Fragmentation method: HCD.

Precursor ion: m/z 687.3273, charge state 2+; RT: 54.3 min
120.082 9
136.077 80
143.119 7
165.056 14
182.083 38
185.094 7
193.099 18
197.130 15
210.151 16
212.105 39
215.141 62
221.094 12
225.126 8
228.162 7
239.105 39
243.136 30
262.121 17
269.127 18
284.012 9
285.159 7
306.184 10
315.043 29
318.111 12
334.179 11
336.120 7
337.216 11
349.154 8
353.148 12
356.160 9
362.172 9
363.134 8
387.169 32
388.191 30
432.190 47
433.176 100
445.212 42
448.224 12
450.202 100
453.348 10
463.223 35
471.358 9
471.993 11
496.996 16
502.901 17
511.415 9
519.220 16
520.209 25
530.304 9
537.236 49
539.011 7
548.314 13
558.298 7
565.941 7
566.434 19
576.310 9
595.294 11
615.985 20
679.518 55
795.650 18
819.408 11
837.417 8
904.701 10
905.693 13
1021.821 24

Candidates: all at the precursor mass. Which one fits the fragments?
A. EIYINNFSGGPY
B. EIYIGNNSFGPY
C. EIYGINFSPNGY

Choice C (EIYGINFSPNGY). The number of matched b and y ions is 2 for A, 3 for B and 9 for C.

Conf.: 99%
Annotation: 182.083 (y1 +Y), 239.105 (y2 +G), 353.148 (y3 +N), 450.202 (y4 +P), 537.236 (y5 +S), 243.136 (b2 +EI), 463.223 (b4 +YG), 576.310 (b5 +I), 837.417 (b7 +NF), 221.094 (y2-H2O), 336.120 (y3-NH3), 432.190 (y4-H2O), 433.176 (y4-NH3), 519.220 (y5-H2O), 520.209 (y5-NH3), 225.126 (b2-H2O), 388.191 (b3-H2O), 445.212 (b4-H2O), 558.298 (b5-H2O), 819.408 (b7-H2O), 215.141 (a2), 548.314 (a5), 185.094 (int(SP)), 212.105 (int(PN)), 262.121 (int(NF)), 269.127 (int(PNG)), 285.159 (int(GIN)), 334.179 (int(IYG)), 349.154 (int(NFS)), 356.160 (int(SPNG)), 448.224 (int(YGIN)), 120.082 (immonium F), 136.077 (immonium Y)